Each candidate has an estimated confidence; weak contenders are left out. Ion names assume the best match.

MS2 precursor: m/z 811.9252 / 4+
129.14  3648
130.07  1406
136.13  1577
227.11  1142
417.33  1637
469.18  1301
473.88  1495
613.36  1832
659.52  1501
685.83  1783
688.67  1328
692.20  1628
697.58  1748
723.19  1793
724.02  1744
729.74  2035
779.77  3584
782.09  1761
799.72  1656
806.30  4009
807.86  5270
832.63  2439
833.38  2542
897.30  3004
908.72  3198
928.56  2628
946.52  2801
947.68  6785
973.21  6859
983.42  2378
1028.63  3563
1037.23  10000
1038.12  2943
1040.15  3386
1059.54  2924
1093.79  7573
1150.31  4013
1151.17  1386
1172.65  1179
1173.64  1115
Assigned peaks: {"723.19": "y12(2+)", "908.72": "y15(2+)", "973.21": "y16(2+)", "1037.23": "y17(2+)", "1093.79": "y18(2+)", "729.74": "y18(3+)", "1150.31": "y19(2+)", "833.38": "b7", "417.33": "b7(2+)", "946.52": "b8", "473.88": "b8(2+)", "1059.54": "b9", "1172.65": "b10", "227.11": "b2-NH3", "779.77": "y13(2+) or b13(2+)", "928.56": "y23(3+) or b8-H2O"}
Top hit: KDFADQQLLIQEEEIKRLEETNASIQR, fairly confident
Mods: none; Chemical formula: C139H230N40O49; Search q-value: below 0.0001; Taxon: Mus musculus; Precursor neutral mass: 3243.672 Da; Order taken from the database: K1-Q7, E13-I15, K16-R27

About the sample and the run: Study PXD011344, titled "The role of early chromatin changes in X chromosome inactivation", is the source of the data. Source organism: Mus musculus. The digest was prepared with trypsin. Run on Orbitrap Fusion, fragmented with HCD. The fragment scans are low resolution (about ±0.5 m/z).